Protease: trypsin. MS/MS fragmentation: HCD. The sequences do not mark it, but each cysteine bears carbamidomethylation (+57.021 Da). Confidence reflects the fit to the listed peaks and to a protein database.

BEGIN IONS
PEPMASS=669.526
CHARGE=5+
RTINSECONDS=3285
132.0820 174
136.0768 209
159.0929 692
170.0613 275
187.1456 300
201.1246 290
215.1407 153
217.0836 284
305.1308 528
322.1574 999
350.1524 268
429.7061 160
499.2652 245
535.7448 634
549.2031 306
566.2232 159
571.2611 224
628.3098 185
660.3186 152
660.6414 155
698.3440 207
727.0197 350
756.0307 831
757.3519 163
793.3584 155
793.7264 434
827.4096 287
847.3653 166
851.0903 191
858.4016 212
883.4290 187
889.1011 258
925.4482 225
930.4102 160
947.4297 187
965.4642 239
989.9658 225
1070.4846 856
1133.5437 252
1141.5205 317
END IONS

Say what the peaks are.
m/z 499.2652: y4
m/z 628.3098: y5
m/z 757.3519: y6
m/z 858.4016: y7
m/z 429.7061: y7++
m/z 1070.4846: y9
m/z 535.7448: y9++
m/z 1141.5205: y10
m/z 571.2611: y10++
m/z 925.4482: y16++
m/z 989.9658: y17++
m/z 660.3186: y17+++
m/z 727.0197: y19+++
m/z 1133.5437: y20++
m/z 756.0307: y20+++
m/z 793.7264: y21+++
m/z 827.4096: y22+++
m/z 851.0903: y23+++
m/z 889.1011: y24+++
m/z 350.1524: b2
m/z 566.2232: b4
m/z 793.3584: b6
m/z 847.3653: b7-NH3
m/z 947.4297: b8-H2O
m/z 322.1574: a2
m/z 187.1456: int(TL-CO)
m/z 201.1246: int(LS)
m/z 215.1407: int(TL)
m/z 217.0836: int(TD)
m/z 136.0768: immonium Y
m/z 159.0929: immonium W

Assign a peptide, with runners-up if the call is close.
WYTDINATLSSLESKDHLQAPDTEEHNTK (0.99)

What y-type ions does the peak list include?
y4, y5, y6, y7, y9, y10, y16, y17, y19, y20, y21, y22, y23 and y24.